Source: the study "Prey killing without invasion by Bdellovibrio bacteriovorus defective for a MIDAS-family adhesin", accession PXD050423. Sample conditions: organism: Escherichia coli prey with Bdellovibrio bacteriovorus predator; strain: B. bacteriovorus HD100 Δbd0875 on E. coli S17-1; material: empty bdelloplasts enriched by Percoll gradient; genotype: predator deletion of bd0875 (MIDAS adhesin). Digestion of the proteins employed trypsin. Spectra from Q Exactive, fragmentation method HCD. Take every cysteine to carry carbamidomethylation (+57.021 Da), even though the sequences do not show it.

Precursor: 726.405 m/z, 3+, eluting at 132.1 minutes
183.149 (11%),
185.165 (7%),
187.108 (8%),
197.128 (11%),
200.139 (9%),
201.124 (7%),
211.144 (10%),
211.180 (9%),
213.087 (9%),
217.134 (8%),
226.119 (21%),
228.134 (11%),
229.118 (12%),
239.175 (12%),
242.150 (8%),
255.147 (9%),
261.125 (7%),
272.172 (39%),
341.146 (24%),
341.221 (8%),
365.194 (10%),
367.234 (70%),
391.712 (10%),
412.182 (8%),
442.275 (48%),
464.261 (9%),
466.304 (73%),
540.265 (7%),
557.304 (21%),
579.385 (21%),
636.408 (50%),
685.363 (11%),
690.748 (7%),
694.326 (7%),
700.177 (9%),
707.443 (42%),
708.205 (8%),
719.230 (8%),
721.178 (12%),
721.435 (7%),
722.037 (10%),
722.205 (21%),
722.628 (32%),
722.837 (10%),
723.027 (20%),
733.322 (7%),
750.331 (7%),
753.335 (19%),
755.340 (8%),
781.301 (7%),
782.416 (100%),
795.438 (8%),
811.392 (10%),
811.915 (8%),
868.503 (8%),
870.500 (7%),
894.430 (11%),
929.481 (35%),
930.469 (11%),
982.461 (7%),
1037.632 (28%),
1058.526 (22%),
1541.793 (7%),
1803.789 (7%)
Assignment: [Delta:H(2)C(2)]-IVQVIGAVVDVEFPQDAVPR
Probability correct: 0.90
Competing matches: -
PTMs: an acetaldehyde adduct on the N-terminus
Calculated monoisotopic mass: 2176.1892 Da
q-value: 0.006
Order not fixed by the main ion series: I1-V2, V8-V11, A17-V18, P19-R20
Matched peaks: y2 = 272.172, y4 = 442.275, y5 = 557.304, y6 = 685.363, y7 = 782.416, y7^2 = 391.712, y8 = 929.481, y9 = 1058.526, y14 = 1541.793, b2 = 239.175, b3 = 367.234, b4 = 466.304, b5 = 579.385, b6 = 636.408, b7 = 707.443, y2-NH3 = 255.147, a2 = 211.180, internal VP = 197.128, internal VQ-CO = 200.139, internal VE-CO = 201.124, internal PQ = 226.119, internal VQ = 228.134, internal VE = 229.118, internal IGA = 242.150, internal PQD = 341.146, internal PQDA = 412.182